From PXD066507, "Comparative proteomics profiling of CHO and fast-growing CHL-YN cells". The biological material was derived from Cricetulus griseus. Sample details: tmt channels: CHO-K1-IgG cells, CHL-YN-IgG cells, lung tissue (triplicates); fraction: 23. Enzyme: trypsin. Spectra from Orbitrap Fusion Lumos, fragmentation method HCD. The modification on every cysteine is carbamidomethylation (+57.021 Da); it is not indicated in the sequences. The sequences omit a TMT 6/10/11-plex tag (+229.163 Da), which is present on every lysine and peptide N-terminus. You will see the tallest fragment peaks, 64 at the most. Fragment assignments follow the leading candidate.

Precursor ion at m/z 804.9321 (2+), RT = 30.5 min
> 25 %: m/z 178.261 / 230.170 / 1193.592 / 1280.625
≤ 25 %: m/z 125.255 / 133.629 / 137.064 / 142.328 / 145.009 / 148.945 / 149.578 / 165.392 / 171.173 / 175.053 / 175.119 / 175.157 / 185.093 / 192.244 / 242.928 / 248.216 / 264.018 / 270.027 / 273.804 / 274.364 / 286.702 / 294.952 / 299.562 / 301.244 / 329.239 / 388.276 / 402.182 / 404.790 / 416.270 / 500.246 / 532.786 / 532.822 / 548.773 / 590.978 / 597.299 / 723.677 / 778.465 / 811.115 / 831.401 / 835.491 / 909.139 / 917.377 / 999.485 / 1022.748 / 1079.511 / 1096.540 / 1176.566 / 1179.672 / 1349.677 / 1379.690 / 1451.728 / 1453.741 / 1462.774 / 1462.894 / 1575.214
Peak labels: 175.119 is y1, 185.093 is int SP, 230.170 is cleaved tag, 301.244 is a1, 329.239 is b1, 388.276 is a2, 416.270 is b2, 500.246 is y10^2, 548.773 is y11^2, 597.299 is y12^2, 778.465 is b6, 831.401 is y8, 835.491 is b7, 999.485 is y10, 1079.511 is y11-NH3, 1096.540 is y11, 1176.566 is y12-NH3, 1193.592 is y12, 1280.625 is y13
Leading candidate: VSPPPAGPQGTSER 99%
Formula: C66[13C]4H114N19[15N]O23; Theoretical neutral mass: 1607.8470 Da; Explained intensity: 52%; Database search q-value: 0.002; Protein: Protein mono-ADP-ribosyltransferase PARP12 (Parp12, A0A8C2LU62); Position in protein: 268-281; Observed mass: 1607.850 Da; Order taken from the database: P5-A6, P8-E13